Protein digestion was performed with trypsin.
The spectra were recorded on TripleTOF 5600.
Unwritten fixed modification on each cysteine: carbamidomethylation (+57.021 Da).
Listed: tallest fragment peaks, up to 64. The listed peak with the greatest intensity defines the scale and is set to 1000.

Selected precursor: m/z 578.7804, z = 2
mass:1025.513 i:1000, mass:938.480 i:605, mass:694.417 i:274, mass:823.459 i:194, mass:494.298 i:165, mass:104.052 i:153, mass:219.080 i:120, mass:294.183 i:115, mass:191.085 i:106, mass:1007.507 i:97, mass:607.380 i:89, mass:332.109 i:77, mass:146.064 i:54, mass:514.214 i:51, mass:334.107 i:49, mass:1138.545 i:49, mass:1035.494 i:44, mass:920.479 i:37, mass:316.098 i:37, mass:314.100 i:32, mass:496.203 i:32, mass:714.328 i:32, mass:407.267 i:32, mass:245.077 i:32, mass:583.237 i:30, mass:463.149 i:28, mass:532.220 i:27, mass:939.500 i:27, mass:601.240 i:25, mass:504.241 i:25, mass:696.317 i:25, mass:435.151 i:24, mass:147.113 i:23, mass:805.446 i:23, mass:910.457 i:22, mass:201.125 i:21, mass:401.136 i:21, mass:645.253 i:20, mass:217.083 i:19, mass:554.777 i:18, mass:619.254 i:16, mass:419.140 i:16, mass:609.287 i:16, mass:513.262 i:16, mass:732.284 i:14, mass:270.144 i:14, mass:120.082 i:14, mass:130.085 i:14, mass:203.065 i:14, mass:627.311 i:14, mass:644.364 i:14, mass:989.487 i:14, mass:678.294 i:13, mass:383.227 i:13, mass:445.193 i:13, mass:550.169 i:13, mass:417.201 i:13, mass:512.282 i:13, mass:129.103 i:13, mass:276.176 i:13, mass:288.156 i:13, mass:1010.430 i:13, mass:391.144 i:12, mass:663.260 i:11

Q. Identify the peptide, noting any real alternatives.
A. MSDESLSIFK, near certain

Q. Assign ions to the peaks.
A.
- 147.113: y1
- 294.183: y2
- 407.267: y3
- 494.298: y4
- 607.380: y5
- 694.417: y6
- 823.459: y7
- 938.480: y8
- 1025.513: y9
- 513.262: y9^2
- 219.080: b2
- 334.107: b3
- 463.149: b4
- 663.260: b6
- 129.103: y1-H2O
- 130.085: y1-NH3
- 805.446: y7-H2O
- 920.479: y8-H2O
- 1007.507: y9-H2O
- 316.098: b3-H2O
- 645.253: b6-H2O
- 732.284: b7-H2O
- 191.085: a2
- 201.125: SL internal
- 203.065: SD internal
- 217.083: ES internal
- 245.077: DE internal
- 270.144: SLS-H2O internal
- 288.156: SLS internal
- 314.100: SDE-H2O internal
- 332.109: SDE internal
- 417.201: ESLS internal
- 419.140: SDES internal
- 445.193: DESL internal
- 104.052: immonium M
- 120.082: immonium F

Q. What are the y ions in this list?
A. y1, y2, y3, y4, y5, y6, y7, y8 and y9.